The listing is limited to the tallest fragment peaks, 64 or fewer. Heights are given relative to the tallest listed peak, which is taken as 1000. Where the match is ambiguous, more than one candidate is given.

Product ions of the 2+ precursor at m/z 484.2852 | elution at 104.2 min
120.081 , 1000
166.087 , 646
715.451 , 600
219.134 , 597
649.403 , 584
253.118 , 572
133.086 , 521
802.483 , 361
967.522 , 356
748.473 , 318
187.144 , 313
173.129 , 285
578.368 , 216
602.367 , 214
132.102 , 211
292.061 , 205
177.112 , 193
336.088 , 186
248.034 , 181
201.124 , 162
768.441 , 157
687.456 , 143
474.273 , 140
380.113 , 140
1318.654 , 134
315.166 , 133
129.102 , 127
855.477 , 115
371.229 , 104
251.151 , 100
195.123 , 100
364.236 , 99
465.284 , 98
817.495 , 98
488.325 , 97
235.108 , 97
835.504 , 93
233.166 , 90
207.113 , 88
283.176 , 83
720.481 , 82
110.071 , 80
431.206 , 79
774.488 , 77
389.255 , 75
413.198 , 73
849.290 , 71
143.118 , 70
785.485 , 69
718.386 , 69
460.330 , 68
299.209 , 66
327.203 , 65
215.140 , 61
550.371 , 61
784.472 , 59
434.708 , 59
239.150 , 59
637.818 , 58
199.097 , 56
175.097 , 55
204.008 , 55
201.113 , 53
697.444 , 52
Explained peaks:
y1+ +F 166.087
y2+ +S 253.118
b3+ +KLF 389.255
b4+ +V 488.325
b6+ +GG 602.367
b7+ +L 715.451
b8+ +S 802.483
y2-H2O+ 235.108
b7-H2O+ 697.444
b8-H2O+ 784.472
a4+ 460.330
a7+ 687.456
a8+ 774.488
GGLS internal 315.166
VGGL internal 327.203
immonium F 120.081
Candidates: {"KLFVGGLSF": "99%"}
Mods: none; Chemical formula: C48H74N10O11; Monoisotopic mass: 966.5539 Da; Precursor error: +2.1 ppm; Explained intensity: 37%; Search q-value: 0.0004; Source protein: Cold-inducible RNA-binding protein (CIRBP, Q14011); Species: Homo sapiens

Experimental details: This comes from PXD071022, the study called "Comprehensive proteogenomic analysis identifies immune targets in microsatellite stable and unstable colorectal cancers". Origin (species): Homo sapiens. HLA class I immunopeptidomics of primary colorectal tumours was combined with matched RNA-seq. The aim was to find tumour-associated and aberrantly expressed tumour-specific antigens, and to test whether microsatellite-stable tumours are antigen poor compared with microsatellite-unstable ones. Each tumour gave one immunoprecipitation, injected twice. Conditions of this sample: material: primary tumor tissue (colon); clinical group: colorectal adenocarcinoma; extract: HLA class I peptides (W6/32 immunoprecipitation). No protease was added before measurement. For these measurements the instrument was Orbitrap Ascend.